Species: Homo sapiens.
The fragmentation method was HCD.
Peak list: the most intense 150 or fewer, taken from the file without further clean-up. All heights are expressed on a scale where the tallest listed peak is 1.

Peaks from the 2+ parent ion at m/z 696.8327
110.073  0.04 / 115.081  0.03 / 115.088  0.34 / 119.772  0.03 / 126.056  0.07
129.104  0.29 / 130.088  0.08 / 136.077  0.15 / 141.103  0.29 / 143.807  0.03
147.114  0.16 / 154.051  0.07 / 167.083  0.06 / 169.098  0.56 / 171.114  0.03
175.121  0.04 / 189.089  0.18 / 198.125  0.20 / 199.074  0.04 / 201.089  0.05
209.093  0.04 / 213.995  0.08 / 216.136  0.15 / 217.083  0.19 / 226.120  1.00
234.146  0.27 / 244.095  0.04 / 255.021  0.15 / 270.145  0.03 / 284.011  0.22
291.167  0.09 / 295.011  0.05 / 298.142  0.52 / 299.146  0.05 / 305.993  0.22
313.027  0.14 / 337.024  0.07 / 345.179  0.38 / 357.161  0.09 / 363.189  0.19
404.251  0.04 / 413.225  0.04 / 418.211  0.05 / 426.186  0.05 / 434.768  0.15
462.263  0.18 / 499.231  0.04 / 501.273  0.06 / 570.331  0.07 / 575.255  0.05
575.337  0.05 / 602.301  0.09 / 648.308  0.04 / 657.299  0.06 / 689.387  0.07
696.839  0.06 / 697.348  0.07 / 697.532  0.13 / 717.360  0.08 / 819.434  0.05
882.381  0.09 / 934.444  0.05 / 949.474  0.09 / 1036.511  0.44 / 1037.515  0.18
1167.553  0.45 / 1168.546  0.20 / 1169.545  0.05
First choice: PQMSMENLVESK (99%)
Chemical formula: C57H97N15O21S2
Explained intensity: 50%
Cleavages seen: 10 of 11
From protein: Phosphatidylinositol 3-kinase catalytic subunit type 3 (PIK3C3, Q8NEB9)
Observed mass: 1391.651 Da
Order taken from the database: M5-E6
Identified fragments:
147.11 → y(1)
234.15 → y(2)
363.19 → y(3)
462.26 → y(4)
575.34 → y(5)
689.39 → y(6)
949.47 → y(8)
1036.51 → y(9)
1167.55 → y(10)
648.31 → y(11)^2+
226.12 → b(2)
357.16 → b(3)
129.10 → y(1)-H2O
130.09 → y(1)-NH3
216.14 → y(2)-H2O
345.18 → y(3)-H2O
209.09 → b(2)-NH3
426.19 → b(4)-H2O
198.13 → a(2)
189.09 → int. ES-CO
199.07 → int. ES-H2O
217.08 → int. ES
244.10 → int. EN
1037.52 → y(9) isotope